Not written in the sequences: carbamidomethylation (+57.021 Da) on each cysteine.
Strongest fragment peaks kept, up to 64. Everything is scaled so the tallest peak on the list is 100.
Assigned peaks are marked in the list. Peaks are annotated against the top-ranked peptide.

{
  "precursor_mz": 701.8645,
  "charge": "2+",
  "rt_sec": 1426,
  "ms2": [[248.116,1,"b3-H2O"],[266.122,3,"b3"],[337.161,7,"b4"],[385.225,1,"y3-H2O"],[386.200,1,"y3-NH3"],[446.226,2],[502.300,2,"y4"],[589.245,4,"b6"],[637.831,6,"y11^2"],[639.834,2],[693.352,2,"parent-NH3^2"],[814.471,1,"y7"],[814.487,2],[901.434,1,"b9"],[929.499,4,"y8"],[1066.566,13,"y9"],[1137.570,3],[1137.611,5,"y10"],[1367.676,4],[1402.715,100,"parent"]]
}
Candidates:
  GAHAHDIAQVLDR, probability 0.99
Monoisotopic mass: 1401.7113 Da
Error: +2.2 ppm
Matched intensity: 92%
Bonds covered: 6 of 12
From protein: Cysteine desulfurase (CCNA_01936, A0A0H3CAQ0)
Location: 343-355
Species: Caulobacter vibrioides
Observed mass: 1401.714 Da
Peptide ends: one end was not made by the enzyme

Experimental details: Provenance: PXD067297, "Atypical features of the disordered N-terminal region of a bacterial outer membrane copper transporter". The sample under study is from Caulobacter vibrioides NA1000. The sample: strain: NA1000; medium: PYE. enzyme=trypsin. The instrument in this experiment was timsTOF Pro.